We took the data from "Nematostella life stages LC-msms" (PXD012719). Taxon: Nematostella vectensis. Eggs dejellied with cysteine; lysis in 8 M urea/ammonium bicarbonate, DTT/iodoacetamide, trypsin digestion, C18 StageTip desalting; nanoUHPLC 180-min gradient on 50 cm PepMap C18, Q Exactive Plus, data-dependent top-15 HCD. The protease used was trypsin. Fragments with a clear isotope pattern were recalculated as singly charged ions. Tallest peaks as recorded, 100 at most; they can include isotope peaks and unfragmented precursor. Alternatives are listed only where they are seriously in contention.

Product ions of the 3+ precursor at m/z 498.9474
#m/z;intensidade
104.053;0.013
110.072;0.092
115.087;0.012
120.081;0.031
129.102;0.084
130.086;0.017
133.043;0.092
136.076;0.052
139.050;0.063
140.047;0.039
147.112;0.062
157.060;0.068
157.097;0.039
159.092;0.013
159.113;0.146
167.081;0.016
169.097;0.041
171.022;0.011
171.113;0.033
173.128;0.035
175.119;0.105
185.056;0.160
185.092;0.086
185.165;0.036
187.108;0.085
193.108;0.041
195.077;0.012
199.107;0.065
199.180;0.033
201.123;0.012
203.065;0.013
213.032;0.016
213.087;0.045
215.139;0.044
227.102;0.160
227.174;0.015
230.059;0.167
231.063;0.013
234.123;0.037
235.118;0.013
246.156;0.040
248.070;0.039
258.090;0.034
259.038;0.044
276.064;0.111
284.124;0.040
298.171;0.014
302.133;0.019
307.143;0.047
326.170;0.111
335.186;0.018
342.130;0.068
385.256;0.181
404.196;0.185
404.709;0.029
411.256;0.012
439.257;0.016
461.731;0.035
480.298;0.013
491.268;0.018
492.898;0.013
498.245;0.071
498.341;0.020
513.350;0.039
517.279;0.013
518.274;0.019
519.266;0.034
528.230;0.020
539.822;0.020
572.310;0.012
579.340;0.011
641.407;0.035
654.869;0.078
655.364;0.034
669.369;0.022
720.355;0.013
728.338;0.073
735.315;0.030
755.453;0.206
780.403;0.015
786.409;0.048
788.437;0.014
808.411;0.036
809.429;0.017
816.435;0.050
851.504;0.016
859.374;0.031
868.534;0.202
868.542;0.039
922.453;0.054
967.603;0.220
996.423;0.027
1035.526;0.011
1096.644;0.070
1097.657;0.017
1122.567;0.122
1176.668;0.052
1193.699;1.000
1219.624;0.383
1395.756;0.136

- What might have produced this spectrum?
  VSDPEVLNQKPIR, 99%

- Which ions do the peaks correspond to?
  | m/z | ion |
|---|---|
| 175.119 | y1 |
| 385.256 | y3 |
| 513.350 | y4 |
| 641.407 | y5 |
| 755.453 | y6 |
| 868.534 | y7 |
| 967.603 | y8 |
| 1096.644 | y9 |
| 1193.699 | y10 |
| 654.869 | y11(2+) |
| 1395.756 | y12 |
| 187.108 | b2 |
| 302.133 | b3 |
| 528.230 | b5 |
| 851.504 | y7-17 |
| 539.822 | y9-18(2+) |
| 1176.668 | y10-17 |
| 169.097 | b2-18 |
| 284.124 | b3-18 |
| 159.113 | a2 |
| 185.056 | SD-18 internal |
| 185.092 | DP-28 internal |
| 199.107 | PE-28 internal |
| 203.065 | SD internal |
| 213.087 | DP internal |
| 227.102 | PE internal |
| 326.170 | PEV internal |
| 342.130 | DPE internal |
| 439.257 | PEVL internal |
| 655.364 | y11(2+) 13C |
| 1097.657 | y9 13C |

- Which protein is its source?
  Acid phosphatase (NEMVEDRAFT_v1g239170, A7RLP2), residues 441 to 453.

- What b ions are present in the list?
  b2, b3 and b5.

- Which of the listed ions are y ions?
  y1, y3, y4, y5, y6, y7, y8, y9, y10, y11 and y12.

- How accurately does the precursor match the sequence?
  That is an error of +0.1 ppm, since the calculated m/z is 498.9473.